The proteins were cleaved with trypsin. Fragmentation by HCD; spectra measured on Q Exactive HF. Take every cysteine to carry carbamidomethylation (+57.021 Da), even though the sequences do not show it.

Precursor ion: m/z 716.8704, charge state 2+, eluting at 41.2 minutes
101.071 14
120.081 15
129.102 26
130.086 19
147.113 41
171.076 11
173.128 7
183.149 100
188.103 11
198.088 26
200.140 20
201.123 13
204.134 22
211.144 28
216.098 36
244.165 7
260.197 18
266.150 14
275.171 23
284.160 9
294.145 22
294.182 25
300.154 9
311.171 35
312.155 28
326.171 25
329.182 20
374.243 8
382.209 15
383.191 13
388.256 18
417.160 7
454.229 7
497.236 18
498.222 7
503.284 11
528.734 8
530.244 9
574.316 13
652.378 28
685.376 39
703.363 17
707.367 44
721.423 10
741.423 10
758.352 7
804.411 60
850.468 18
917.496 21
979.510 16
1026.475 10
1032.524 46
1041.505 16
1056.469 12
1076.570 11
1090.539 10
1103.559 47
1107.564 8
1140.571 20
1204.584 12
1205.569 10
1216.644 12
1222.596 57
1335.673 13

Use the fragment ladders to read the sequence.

Precursor: m/z 716.8704; charge: 2+; neutral mass: 1431.726 Da.

y series, C-terminal end first, starting from the mass of water plus a proton (19.018):
y1 147.113: +128.095 = K
y2 260.197: +113.084 = L/I
y 721.423: +461.226 = an unassigned stretch
y 850.468: +129.045 = E
y 979.510: +129.042 = E
y 1107.564: +128.054 = Q
y 1222.596: +115.032 = D
y 1335.673: +113.077 = L/I
Difference between MH+ and the last y ion: 97.06 = P

b series, N-terminal residue first, counted from a proton (1.007):
b2 211.144: +210.137 = a gap that fits L/I + P (order open)
b3 326.171: +115.027 = D
b4 454.229: +128.058 = Q

Sequence with mass gaps: PLDQEE(461.226 Da)LK. I and L are not distinguished.

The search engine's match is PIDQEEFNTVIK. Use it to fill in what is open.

- FNTV: calculated 461.227, observed 461.226
Calculated mass 1431.725 Da; observed 1431.726 Da.

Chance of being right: 0.99
Peak labels:
imm. Q	101.071
imm. F	120.081
y1-H2O	129.102
y1-NH3	130.086
y1	147.113
a2	183.149
b2	211.144
y2	260.197
b3	326.171
b4	454.229
y6	721.423
y7	850.468
y8	979.510
b9-H2O	1056.469
y9-NH3	1090.539
y9	1107.564
y10-H2O	1204.584
y10-NH3	1205.569
y10	1222.596
y11	1335.673